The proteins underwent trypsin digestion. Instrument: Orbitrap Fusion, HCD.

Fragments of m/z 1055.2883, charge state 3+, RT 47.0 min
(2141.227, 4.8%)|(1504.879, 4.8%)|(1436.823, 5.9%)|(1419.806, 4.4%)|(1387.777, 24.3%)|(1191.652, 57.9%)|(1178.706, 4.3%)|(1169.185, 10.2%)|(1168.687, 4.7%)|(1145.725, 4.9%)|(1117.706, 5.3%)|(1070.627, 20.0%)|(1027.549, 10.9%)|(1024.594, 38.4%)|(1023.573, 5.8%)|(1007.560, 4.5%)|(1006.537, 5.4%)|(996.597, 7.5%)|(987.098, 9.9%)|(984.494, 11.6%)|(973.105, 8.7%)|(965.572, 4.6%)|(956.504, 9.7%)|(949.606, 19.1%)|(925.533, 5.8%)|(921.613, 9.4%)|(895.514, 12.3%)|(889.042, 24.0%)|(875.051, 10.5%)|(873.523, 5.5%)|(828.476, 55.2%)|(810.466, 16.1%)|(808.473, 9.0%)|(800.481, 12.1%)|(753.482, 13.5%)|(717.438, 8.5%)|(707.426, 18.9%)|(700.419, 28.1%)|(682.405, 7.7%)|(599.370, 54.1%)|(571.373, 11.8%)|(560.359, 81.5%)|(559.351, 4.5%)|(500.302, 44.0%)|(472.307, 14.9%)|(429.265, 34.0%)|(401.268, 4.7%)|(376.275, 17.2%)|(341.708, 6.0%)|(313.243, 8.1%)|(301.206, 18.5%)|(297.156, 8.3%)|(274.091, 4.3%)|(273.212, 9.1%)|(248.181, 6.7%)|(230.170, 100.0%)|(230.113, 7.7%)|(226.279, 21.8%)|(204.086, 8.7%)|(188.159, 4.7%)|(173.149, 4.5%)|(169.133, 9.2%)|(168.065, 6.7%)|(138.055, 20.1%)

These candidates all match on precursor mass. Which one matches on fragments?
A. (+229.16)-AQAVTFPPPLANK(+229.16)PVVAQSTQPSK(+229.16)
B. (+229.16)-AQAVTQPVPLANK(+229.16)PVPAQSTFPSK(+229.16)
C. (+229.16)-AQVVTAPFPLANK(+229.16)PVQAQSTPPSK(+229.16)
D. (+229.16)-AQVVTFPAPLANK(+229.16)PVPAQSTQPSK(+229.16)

(+229.16)-AQAVTQPVPLANK(+229.16)PVPAQSTFPSK(+229.16), labeled B. Matched ions (b and y): 8 for A, 23 for B, 5 for C and 5 for D.

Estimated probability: 0.99
Annotation: 376.275 y1, 560.359 y3, 707.426 y4, 808.473 y5, 895.514 y6, 1023.573 y7, 1191.652 y9, 1387.777 y11, 965.572 y14^2, 1070.627 y16^2, 1168.687 y18^2, 301.206 b1, 429.265 b2, 500.302 b3, 599.370 b4, 700.419 b5, 828.476 b6, 925.533 b7, 1024.594 b8, 1419.806 b12, 889.042 b13^2, 987.098 b15^2, 1178.706 b19^2, 1006.537 y7-NH3, 682.405 b5-H2O, 810.466 b6-H2O, 1007.560 b8-NH3, 273.212 a1, 401.268 a2, 472.307 a3, 571.373 a4, 800.481 a6, 996.597 a8, 230.113 TQ internal, 297.156 PAQ internal, 753.482 PLANK(+229.16) internal, 230.170 intact tag, 1169.185 y18^2 iso1